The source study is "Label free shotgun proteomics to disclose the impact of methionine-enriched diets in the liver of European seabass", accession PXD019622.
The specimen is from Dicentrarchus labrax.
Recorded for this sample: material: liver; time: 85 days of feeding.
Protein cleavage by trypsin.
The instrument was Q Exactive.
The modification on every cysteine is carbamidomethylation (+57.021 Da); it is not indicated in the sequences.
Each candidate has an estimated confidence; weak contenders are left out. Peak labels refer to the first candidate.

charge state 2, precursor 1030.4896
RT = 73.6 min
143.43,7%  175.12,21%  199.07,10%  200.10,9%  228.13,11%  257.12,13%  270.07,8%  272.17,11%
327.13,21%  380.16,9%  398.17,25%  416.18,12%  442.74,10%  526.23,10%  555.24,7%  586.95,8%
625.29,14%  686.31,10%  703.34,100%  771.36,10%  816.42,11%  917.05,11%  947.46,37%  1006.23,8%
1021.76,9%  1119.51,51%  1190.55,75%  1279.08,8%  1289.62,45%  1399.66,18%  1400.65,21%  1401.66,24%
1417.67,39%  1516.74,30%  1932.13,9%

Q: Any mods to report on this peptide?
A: No, there is none to report.

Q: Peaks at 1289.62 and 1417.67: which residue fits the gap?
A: Gap: 128.05 | Match: glutamine (Q) | Residue mass: 128.06

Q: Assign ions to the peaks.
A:
y1+: 175.12
b2-H2O+: 199.07
int(AQ): 200.10
int(QV): 228.13
int(GAQ): 257.12
b4-H2O+: 327.13
b5-H2O+: 398.17
b5+: 416.18
b6-H2O+: 526.23
b7-H2O+: 625.29
y6-NH3+: 686.31
y6+: 703.34
b8+: 771.36
y7+: 816.42
y8+: 947.46
y10+: 1119.51
y11+: 1190.55
y12+: 1289.62
y13-H2O+: 1399.66
y13-NH3+: 1400.65
y13-NH3+ 13C: 1401.66
y13+: 1417.67
y14+: 1516.74

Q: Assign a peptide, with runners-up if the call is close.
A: ESAGAQVQVAGDMLPNSTER (prob. 99%)

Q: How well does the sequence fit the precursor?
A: The expected m/z is 1030.4893, making the error +0.3 ppm.

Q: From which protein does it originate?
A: Poly(rC) binding protein 2 (pcbp2, A0A8C4F4J9), residues 119 to 138.